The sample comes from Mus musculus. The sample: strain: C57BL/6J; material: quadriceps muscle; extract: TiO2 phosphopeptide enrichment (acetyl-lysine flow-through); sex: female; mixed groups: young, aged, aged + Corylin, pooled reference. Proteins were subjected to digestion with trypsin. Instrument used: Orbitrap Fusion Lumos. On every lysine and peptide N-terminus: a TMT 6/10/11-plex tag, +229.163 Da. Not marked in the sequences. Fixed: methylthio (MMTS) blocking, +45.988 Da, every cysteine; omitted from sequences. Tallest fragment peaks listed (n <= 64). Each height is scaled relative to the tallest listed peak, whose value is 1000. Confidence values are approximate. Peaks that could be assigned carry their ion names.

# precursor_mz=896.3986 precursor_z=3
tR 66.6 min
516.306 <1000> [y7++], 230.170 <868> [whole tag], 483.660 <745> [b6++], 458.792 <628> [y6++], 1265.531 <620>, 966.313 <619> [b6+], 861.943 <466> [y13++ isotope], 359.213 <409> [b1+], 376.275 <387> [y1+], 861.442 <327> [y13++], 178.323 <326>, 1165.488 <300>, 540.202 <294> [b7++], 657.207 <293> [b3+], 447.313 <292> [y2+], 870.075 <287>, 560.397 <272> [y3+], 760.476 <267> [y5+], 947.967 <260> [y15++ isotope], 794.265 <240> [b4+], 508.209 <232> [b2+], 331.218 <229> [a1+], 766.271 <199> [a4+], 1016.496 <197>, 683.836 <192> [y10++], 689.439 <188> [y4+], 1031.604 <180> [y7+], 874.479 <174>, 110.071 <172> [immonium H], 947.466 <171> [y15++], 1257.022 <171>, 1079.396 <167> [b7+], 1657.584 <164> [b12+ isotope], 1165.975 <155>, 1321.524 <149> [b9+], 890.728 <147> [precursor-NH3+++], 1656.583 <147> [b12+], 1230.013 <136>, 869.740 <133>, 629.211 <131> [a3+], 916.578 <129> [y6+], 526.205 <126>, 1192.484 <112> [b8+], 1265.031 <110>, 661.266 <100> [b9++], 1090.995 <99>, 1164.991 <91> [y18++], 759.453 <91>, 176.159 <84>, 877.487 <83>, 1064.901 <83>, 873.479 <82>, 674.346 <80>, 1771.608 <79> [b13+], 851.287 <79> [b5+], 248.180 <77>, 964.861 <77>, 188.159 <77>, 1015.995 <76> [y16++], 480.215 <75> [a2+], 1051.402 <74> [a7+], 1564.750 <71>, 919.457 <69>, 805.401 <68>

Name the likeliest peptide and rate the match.
ECCHGDLLECADDRAELAK - firm, 99%

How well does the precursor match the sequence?
By calculation the m/z is 896.3992, which means an error of -0.7 ppm.